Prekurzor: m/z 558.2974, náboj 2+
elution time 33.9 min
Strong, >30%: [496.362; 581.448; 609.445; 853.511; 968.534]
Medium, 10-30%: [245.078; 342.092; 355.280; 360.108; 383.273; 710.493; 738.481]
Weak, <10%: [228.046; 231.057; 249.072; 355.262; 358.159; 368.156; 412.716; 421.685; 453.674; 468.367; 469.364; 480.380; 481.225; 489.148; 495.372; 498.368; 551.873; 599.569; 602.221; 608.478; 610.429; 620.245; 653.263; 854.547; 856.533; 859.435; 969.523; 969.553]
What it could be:
  RLILIEDDE	0.99
Modified residues: none
Chemical formula: C48H82N12O18
Bonds covered: 6 of 8
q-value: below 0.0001
Organism: Caulobacter vibrioides
Precursor neutral mass: 1114.580 Da
Specificity: one end was not made by the enzyme
Order not fixed by the main ion series: R1-I3
Ion assignments: 245.078 (y2-H2O), 355.280 (a3), 358.159 (internal IED), 360.108 (y3-H2O), 383.273 (b3), 468.367 (a4), 489.148 (y4-H2O), 496.362 (b4), 581.448 (a5), 602.221 (y5-H2O), 609.445 (b5), 620.245 (y5), 710.493 (a6), 738.481 (b6), 853.511 (b7), 968.534 (b8)

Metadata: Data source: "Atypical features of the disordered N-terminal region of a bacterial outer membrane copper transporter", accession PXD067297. Organism of origin: Caulobacter vibrioides NA1000. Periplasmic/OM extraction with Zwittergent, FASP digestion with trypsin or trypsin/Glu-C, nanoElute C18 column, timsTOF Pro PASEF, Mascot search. Sample details: strain: NA1000; medium: PYE. Digest: trypsin. Data were collected on timsTOF Pro.